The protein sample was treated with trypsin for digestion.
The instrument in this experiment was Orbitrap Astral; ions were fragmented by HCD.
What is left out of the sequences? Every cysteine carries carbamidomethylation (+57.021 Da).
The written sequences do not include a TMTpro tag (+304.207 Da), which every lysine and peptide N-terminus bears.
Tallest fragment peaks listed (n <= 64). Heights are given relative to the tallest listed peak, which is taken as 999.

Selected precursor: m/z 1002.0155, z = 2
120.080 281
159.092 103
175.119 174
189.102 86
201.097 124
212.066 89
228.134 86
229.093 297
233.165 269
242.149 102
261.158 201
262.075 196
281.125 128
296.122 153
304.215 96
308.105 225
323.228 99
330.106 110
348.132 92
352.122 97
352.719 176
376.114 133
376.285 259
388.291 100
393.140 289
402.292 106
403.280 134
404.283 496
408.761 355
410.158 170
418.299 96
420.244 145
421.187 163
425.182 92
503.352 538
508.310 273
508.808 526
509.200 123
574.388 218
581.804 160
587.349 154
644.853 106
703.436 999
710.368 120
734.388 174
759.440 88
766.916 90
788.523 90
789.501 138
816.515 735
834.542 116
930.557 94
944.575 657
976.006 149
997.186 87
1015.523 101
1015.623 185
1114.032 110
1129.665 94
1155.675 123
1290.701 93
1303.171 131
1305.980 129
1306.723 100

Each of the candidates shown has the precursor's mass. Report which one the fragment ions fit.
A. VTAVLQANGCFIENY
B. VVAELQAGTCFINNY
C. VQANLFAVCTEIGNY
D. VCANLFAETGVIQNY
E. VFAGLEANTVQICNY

Which one? B, VVAELQAGTCFINNY.

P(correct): 99%
Annotated peaks:
b_4: 703.436
b_5: 816.515
b_6: 944.575
b_2: 503.352
b_1: 404.283
y_3-NH3: 393.140
immonium F: 120.080
a_1: 376.285
b_3: 574.388
y_2: 296.122
b_9-H2O: 1155.675
a_5: 788.523